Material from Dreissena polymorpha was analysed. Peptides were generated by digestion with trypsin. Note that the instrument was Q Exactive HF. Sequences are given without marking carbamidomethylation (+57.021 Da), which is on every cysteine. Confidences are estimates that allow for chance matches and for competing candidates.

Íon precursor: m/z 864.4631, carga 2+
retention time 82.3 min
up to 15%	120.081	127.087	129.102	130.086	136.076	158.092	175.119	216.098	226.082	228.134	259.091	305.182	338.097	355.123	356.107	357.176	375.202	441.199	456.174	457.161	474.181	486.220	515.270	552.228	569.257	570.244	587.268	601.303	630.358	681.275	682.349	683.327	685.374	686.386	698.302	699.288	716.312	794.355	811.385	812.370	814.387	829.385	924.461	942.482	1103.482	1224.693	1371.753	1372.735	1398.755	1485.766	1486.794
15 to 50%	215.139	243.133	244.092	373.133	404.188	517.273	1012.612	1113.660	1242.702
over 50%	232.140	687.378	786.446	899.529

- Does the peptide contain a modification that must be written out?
  Reportable modification: yes; deamidation on N14.

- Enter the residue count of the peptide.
  It contains 16 residues.

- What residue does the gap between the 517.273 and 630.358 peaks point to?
  A difference of 113.085 is observed; it matches leucine or isoleucine (L/I), residue mass 113.084.

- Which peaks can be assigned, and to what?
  [(175.119, "y1"), (232.140, "y2"), (404.188, "y4"), (517.273, "y5"), (630.358, "y6"), (687.378, "y7"), (786.446, "y8"), (899.529, "y9"), (1012.612, "y10"), (1113.660, "y11"), (1242.702, "y12"), (1371.753, "y13"), (243.133, "b2"), (357.176, "b3"), (486.220, "b4"), (716.312, "b6"), (829.385, "b7"), (942.482, "b8"), (158.092, "y1-NH3"), (1224.693, "y12-H2O"), (698.302, "b6-H2O"), (699.288, "b6-NH3"), (811.385, "b7-H2O"), (812.370, "b7-NH3"), (924.461, "b8-H2O"), (215.139, "a2"), (216.098, "int EN-CO"), (226.082, "int EN-H2O"), (244.092, "int EN"), (259.091, "int EE"), (355.123, "int ENE-H2O"), (373.133, "int ENE"), (474.181, "int NEET")]

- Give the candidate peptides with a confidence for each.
  - LENEETLLVGILGN(deam)GR: 0.99

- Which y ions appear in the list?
  y1, y2, y4, y5, y6, y7, y8, y9, y10, y11, y12 and y13.

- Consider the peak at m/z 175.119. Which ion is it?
  At m/z 175.119 the ion is y1, which denotes the last residue (R), charge 1+.

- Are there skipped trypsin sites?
  No missed sites.

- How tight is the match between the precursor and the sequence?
  With a calculated m/z of 864.4623, the error comes to +0.9 ppm.